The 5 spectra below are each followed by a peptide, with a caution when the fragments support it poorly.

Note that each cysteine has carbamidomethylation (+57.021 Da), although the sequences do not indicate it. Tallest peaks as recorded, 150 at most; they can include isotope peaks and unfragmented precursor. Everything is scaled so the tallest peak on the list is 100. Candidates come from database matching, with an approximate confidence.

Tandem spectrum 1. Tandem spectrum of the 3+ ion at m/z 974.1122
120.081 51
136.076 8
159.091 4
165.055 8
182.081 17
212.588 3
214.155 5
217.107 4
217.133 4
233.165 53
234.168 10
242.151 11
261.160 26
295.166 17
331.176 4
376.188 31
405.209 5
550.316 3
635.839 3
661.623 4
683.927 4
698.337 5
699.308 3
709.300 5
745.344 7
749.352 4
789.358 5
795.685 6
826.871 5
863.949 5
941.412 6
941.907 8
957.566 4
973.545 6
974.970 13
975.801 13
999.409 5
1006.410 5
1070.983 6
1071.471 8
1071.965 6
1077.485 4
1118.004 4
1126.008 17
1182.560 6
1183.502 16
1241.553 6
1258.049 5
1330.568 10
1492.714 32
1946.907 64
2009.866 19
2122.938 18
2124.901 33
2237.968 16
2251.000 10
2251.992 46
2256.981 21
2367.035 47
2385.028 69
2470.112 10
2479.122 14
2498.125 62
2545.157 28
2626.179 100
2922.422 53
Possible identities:
  FLEPFDIDDHQQVHCPYDQLQIY, very likely, 90%
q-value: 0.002; Protein: Complement C1r subcomponent (C1R, P00736); Order not shown by the fragments: F1-L2, E3-D6, I7-C15, P16-Y17
Peaks accounted for:
  120.081 Imm-F
  136.076 Imm-Y
  182.081 y1
  214.155 int(QL-CO)
  233.165 a2
  234.168 a2 M+1
  242.151 int(QL)
  261.160 b2
  295.166 y2
  376.188 int(FDI)
  749.352 b6
  941.412 b15++
  941.907 b15++ M+1
  1071.471 b17++
  1071.965 b17++ M+1
  1077.485 y17-H2O++
  1330.568 y21++
  2124.901 b17-NH3
  2256.981 b18
  2367.035 b19-H2O
  2385.028 b19
  2470.112 a20
  2498.125 b20
  2626.179 b21

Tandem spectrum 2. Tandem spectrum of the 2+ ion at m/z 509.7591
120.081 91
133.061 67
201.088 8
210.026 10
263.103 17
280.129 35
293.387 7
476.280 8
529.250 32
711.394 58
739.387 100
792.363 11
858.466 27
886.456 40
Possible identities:
  REWGPIFN, likely, 75%
Peaks accounted for:
  120.081 Imm-F
  133.061 y1
  263.103 y2-NH3
  280.129 y2
  529.250 b4
  711.394 a6
  739.387 b6
  858.466 a7
  886.456 b7

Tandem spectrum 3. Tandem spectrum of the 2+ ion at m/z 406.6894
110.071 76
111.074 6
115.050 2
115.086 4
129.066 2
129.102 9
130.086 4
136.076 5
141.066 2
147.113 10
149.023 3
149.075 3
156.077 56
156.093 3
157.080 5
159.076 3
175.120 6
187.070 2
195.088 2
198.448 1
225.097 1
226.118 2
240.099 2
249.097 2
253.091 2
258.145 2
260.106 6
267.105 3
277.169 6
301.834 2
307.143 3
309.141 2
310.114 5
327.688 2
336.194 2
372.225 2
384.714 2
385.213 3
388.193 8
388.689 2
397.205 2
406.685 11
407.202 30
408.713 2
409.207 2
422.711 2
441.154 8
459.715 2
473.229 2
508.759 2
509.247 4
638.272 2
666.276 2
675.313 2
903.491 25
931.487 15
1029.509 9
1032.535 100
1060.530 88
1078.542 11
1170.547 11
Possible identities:
  HGDMPQK, toss-up, 40%
Peaks accounted for:
  110.071 Imm-H
  111.074 Imm-H M+1
  129.102 y1-H2O
  130.086 y1-NH3
  147.113 y1
  195.088 b2
  258.145 y2-NH3
  310.114 b3
  372.225 y3
  441.154 b4
  638.272 a6
  666.276 b6
  675.313 y6

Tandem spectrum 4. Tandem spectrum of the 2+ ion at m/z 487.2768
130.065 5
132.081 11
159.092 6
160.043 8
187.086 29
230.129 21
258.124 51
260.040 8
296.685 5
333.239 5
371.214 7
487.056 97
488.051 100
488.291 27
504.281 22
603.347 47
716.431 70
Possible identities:
  AWLVSELR, very likely, 85%
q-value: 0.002; Protein: Protein FAM98A (FAM98A, Q8NCA5); Order not shown by the fragments: A1-W2, S5-R8
Peaks accounted for:
  159.092 Imm-W
  230.129 a2
  258.124 b2
  504.281 y4
  603.347 y5
  716.431 y6

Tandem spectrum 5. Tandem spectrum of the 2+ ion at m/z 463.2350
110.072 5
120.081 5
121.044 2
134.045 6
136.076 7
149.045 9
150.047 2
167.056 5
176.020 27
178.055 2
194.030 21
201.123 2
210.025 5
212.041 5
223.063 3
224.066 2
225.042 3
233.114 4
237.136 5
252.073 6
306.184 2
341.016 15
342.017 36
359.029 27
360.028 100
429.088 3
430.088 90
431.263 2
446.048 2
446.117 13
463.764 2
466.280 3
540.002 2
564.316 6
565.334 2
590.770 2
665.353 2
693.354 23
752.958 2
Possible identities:
  HVVLDEVD, toss-up, 60%
Peaks accounted for:
  110.072 Imm-H
  134.045 y1
  233.114 y2
  237.136 b2
  564.316 b5
  693.354 b6

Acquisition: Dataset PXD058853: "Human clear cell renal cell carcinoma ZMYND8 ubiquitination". Source species: Homo sapiens. The study asks how the ubiquitin ligase adaptor SPOP modifies ZMYND8 in clear cell renal cell carcinoma and drives mTOR inhibitor resistance. For this dataset, tagged ZMYND8 was co-expressed with ubiquitin and SPOP in 293T cells and immunopurified (anti-HA or anti-Flag) to map ubiquitination sites. The enzyme used for digestion was trypsin. The instrument was LTQ Orbitrap Elite. Fragments with a clear isotope pattern were recalculated as singly charged ions.